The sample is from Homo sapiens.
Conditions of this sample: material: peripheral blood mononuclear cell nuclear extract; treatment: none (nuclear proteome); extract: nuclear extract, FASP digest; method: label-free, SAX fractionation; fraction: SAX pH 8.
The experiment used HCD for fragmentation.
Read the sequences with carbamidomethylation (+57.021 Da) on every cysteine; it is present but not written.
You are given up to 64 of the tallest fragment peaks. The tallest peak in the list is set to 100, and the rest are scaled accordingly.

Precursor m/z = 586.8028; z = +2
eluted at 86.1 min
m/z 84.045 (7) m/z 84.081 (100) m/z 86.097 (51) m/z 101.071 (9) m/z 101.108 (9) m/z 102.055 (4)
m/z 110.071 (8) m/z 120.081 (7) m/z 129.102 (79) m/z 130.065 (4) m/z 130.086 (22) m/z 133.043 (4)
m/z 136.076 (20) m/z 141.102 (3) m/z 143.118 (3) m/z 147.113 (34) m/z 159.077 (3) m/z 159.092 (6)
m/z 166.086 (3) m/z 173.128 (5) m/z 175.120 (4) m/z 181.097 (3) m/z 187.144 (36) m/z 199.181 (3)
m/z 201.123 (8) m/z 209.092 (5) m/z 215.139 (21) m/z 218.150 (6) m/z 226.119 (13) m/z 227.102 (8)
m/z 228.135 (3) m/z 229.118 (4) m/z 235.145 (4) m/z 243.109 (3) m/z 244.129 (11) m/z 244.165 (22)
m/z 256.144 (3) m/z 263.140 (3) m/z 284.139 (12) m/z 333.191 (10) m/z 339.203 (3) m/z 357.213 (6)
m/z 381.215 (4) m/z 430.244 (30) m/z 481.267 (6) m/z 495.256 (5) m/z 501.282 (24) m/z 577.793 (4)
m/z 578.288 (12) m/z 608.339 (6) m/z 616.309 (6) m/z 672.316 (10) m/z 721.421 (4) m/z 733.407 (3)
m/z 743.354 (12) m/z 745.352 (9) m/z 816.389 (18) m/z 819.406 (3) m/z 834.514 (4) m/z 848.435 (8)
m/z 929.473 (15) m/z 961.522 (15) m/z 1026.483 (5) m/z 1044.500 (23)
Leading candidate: KDLAEDAPWK - firm, 99%
Modifications: none
Elemental formula: C53H81N13O17
Monoisotopic mass: 1171.5873 Da
Precursor mass error: +3.2 ppm
Matched intensity: 70%
Fragment ions: 84.045 imm E-H2O | 84.081 imm K-NH3 | 86.097 imm L/I | 101.108 a1 | 102.055 imm E | 129.102 y1-H2O | 130.086 y1-NH3 | 147.113 y1 | 159.092 imm W | 201.123 int DL-CO | 226.119 b2-H2O | 227.102 b2-NH3 | 229.118 int DL | 244.129 b2 | 256.144 int PW-CO | 284.139 int PW | 333.191 y2 | 339.203 b3-H2O | 357.213 b3 | 430.244 y3 | 501.282 y4 | 577.793 prec-H2O(2+) | 578.288 prec-NH3(2+) | 616.309 y5 | 672.316 b6 | 743.354 b7 | 745.352 y6 | 816.389 y7 | 929.473 y8 | 1026.483 b9 | 1044.500 y9